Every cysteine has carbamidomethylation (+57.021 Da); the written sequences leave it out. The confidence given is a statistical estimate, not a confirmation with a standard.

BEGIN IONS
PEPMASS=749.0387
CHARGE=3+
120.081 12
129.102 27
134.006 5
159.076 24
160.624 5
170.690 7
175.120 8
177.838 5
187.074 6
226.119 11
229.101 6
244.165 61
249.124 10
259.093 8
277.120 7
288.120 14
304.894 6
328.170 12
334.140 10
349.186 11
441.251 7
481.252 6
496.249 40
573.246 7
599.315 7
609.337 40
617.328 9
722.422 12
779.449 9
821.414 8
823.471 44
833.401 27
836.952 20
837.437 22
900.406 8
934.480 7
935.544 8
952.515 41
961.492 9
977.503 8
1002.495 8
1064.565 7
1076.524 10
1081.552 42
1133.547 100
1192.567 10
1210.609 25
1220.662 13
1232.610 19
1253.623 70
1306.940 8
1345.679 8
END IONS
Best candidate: DKDDVPMVLVGN(+0.98)KTDLEAER, strong, 90%
Calculated monoisotopic mass: 2244.0944 Da; Matched intensity: 27%; Cleavages seen: 9 of 19; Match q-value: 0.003; Protein's organism: Trichoplusia ni; Precursor neutral mass: 2244.094 Da; Residues the ladder does not order: D1-V5, P6-V8, T14-D15, L16-E19
Labelled peaks: 1133.547 y10; 833.401 y7; 1232.610 y11; 328.170 int VPM; 226.119 b2-H2O; 1076.524 y9; 617.328 y5; 961.492 y8; 1345.679 y12; 175.120 y1; 900.406 b8; 599.315 y5-H2O; 573.246 b5; 441.251 int PMVL; 481.252 y8++

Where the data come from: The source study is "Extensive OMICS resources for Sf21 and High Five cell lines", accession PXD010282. The study covers Spodoptera frugiperda and Trichoplusia ni. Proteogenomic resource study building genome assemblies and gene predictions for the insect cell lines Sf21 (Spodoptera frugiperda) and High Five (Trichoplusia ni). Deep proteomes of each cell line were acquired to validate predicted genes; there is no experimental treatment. Digestion was done with trypsin. These are deconvoluted peaks, so an ion of higher charge, the precursor included, can appear at its 1+ m/z.